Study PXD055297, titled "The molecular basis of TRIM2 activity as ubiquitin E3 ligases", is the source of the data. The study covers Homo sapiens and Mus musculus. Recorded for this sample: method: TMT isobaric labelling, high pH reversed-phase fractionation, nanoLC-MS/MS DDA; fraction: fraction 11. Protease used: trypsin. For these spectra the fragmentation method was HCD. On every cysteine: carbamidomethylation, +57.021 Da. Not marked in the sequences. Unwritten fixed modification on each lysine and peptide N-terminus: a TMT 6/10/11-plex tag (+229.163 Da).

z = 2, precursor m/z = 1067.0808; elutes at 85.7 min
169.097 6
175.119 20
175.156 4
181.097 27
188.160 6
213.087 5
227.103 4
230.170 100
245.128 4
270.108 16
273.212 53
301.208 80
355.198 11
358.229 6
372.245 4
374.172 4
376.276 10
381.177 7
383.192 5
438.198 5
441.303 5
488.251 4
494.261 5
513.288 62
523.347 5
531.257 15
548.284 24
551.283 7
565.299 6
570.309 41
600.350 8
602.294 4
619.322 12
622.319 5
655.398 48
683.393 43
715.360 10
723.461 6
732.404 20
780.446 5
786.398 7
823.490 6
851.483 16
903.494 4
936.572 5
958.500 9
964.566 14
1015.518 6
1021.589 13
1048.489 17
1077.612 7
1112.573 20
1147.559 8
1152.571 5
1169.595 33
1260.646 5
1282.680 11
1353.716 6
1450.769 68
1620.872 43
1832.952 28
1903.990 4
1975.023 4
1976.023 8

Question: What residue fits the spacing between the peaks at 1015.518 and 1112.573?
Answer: That is a gap of 97.055, so it matches proline (P) (residue mass 97.053).

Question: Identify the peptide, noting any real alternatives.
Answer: APDGLPALGPGPELAPFER
Confidence: confident, 99%
Lower-ranked matches: none in contention

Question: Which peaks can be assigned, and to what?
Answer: internal PA at 169.097, y1 at 175.119, internal PD at 213.087, internal PE at 227.103, tag ion at 230.170, internal PF at 245.128, internal PDG at 270.108, a1 at 273.212, b1 at 301.208, internal PFE at 374.172, internal PGPE at 381.177, internal PDGL at 383.192, internal PGPEL at 494.261, b3 at 513.288, y4-NH3 at 531.257, y4 at 548.284, internal PDGLPA at 551.283, internal PGPELA at 565.299, b4 at 570.309, y5-NH3 at 602.294, y5 at 619.322, a5 at 655.398, b5 at 683.393, y6 at 732.404, b6 at 780.446, a7 at 823.490, b7 at 851.483, a8 at 936.572, y8 at 958.500, b8 at 964.566, y9 at 1015.518, b9 at 1021.589, y10 at 1112.573, y11-NH3 at 1152.571, y11 at 1169.595, y12 at 1282.680, y13 at 1353.716, y14 at 1450.769, y16 at 1620.872, y18 at 1832.952

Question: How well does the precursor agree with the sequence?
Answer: A theoretical m/z of 1067.0807 puts the error at +0.1 ppm.